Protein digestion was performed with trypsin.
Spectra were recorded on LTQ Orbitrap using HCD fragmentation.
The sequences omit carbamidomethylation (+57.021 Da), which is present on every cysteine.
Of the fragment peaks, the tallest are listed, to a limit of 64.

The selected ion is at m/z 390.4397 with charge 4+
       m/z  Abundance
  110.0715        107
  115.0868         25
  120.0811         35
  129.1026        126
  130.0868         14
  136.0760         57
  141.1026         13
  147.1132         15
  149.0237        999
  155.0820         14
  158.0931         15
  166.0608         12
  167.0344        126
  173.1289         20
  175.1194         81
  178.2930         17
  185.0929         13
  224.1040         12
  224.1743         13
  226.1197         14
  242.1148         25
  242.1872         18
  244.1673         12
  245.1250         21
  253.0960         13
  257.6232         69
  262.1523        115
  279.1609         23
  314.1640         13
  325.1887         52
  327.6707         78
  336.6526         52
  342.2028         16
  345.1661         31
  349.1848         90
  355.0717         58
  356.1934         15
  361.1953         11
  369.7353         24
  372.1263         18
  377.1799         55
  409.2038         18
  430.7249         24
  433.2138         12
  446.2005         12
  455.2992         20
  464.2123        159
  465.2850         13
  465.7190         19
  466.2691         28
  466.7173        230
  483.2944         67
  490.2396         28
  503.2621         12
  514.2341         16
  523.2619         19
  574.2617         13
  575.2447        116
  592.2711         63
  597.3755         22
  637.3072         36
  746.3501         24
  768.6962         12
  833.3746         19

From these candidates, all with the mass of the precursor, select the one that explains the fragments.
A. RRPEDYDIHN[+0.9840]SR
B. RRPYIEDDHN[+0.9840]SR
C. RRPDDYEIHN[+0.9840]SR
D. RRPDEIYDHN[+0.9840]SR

A

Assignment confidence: 99%
Assigned peaks:
m/z 110.0715: imm H
m/z 136.0760: imm Y
m/z 158.0931: y1-NH3+
m/z 175.1194: y1+
m/z 245.1250: y2-NH3+
m/z 257.6232: y4++
m/z 262.1523: y2+
m/z 314.1640: y5++
m/z 327.6707: b5++
m/z 377.1799: y3+
m/z 409.2038: b6++
m/z 466.7173: b7++
m/z 514.2341: y4+
m/z 523.2619: b8++
m/z 575.2447: y9++
m/z 637.3072: b5-NH3+